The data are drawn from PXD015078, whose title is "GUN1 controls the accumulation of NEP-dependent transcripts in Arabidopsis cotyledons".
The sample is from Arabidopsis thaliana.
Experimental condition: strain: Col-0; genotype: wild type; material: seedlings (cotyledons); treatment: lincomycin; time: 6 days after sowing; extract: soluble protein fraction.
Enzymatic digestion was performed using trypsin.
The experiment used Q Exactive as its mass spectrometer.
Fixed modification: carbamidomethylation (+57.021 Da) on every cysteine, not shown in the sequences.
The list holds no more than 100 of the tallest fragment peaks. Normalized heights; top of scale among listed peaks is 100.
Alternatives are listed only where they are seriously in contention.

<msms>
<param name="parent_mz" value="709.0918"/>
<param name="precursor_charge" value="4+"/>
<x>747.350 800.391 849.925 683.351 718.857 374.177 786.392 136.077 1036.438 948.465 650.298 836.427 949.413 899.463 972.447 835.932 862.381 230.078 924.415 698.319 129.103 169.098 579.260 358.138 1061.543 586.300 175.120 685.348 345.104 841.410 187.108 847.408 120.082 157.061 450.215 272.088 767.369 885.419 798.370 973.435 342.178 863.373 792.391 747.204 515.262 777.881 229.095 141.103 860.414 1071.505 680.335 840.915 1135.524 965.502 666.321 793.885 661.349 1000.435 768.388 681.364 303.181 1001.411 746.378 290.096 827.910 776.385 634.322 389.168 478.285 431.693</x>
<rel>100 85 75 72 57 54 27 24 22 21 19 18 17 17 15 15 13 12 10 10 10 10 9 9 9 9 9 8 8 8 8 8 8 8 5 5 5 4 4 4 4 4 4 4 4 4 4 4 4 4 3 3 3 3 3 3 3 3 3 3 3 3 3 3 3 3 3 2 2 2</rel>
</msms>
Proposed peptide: KKEEAIEHLGADDYVVSSDPAEM[+15.9949]QR [99%]
Formula: C119H189N33O45S; Calculated monoisotopic mass: 2832.3236 Da; Cleavages seen: 15 of 24; Precursor neutral mass: 2832.338 Da
Annotated peaks:
m/z 129.103: b2 2+
m/z 136.077: imm Y
m/z 141.103: internal PA-CO
m/z 169.098: internal PA
m/z 175.120: y1
m/z 187.108: internal VS
m/z 303.181: y2
m/z 342.178: y6-CH4SO 2+
m/z 374.177: y6 2+
m/z 389.168: internal VSSD
m/z 431.693: y7 2+
m/z 450.215: y3
m/z 515.262: y4-CH4SO
m/z 579.260: y4
m/z 586.300: y5-CH4SO
m/z 650.298: y5
m/z 661.349: b12 2+
m/z 683.351: y6-CH4SO
m/z 718.857: b13 2+
m/z 747.350: y6
m/z 800.391: b14 2+
m/z 840.915: b15-H2O 2+
m/z 841.410: b15-NH3 2+
m/z 849.925: b15 2+
m/z 862.381: y7
m/z 899.463: b16 2+
m/z 949.413: y8
m/z 965.502: b8
m/z 972.447: y9-CH4SO
m/z 1036.438: y9
m/z 1135.524: y10